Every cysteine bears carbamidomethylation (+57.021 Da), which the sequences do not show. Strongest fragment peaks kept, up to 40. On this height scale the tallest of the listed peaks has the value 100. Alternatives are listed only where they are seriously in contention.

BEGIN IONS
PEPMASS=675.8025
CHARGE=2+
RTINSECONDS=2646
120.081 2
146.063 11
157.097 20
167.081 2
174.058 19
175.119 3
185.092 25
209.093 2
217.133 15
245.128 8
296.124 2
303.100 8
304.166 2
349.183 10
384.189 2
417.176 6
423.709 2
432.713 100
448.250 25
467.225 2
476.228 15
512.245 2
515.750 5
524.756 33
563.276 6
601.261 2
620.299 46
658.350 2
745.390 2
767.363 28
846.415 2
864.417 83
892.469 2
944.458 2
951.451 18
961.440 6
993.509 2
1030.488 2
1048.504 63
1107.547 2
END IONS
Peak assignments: Imm-F (120.081); a1 (146.063); internal PS-CO (157.097); internal PS-H2O (167.081); b1 (174.058); y1 (175.119); internal PS (185.092); internal PF-CO (217.133); internal PF (245.128); b2 (303.100); y3 (349.183); y7++ (384.189); internal PFGD (417.176); y8-H2O++ (423.709); y8++ (432.713); y4 (448.250); y9-H2O++ (467.225); y9++ (476.228); y10-H2O++ (515.750); y10++ (524.756); y5 (563.276); internal PSPFGD (601.261); y6 (620.299); y7 (767.363); y8-H2O (846.415); y8 (864.417); y9 (951.451); y10-H2O (1030.488); y10 (1048.504)
Match: [Acetyl]-MEPSPFGDVSSR
Est. probability: 99%
PTMs: acetylation on the N-terminus
Chemical formula: C57H87N15O21S
Share of listed intensity explained: 96%
Backbone bonds with an ion: 10 of 11
Protein's organism: Homo sapiens
Precursor neutral mass: 1349.590 Da
Order taken from the database: none

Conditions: Sample species: Homo sapiens. Digestion protease: trypsin. Ion dissociation was performed by HCD.